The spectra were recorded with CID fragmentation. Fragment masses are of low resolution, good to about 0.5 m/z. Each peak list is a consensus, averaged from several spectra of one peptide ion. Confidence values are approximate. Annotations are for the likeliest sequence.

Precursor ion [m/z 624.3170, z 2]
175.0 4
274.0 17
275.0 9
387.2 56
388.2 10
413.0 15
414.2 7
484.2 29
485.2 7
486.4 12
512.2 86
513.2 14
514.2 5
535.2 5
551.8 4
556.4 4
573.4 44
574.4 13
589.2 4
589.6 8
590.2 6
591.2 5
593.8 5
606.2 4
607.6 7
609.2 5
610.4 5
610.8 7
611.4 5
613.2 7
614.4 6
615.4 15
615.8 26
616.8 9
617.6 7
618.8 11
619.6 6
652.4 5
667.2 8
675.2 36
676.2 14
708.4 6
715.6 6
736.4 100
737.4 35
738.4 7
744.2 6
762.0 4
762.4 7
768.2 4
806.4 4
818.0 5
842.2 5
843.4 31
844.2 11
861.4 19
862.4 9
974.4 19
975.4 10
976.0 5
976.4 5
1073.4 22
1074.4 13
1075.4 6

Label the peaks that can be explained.
175.0: y1+ | 274.0: y2+ | 387.2: y3+ | 486.4: y4+ | 573.4: y5+ | 736.4: y6+ | 413.0: b4+ | 512.2: b5+ | 675.2: b6+ | 762.4: b7+ | 861.4: b8+ | 974.4: b9+ | 1073.4: b10+ | 556.4: y5-NH3+ | 744.2: b7-H2O+ | 843.4: b8-H2O+ | 484.2: a5+ | 615.4: prec-H2O++ | 388.2: y3+ isotope | 513.2: b5+ isotope | 574.4: y5+ isotope | 676.2: b6+ isotope | 737.4: y6+ isotope | 862.4: b8+ isotope | 975.4: b9+ isotope | 1074.4: b10+ isotope

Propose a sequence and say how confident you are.
* Q[Gln->pyro-Glu]DEGVYSVIVR (99%)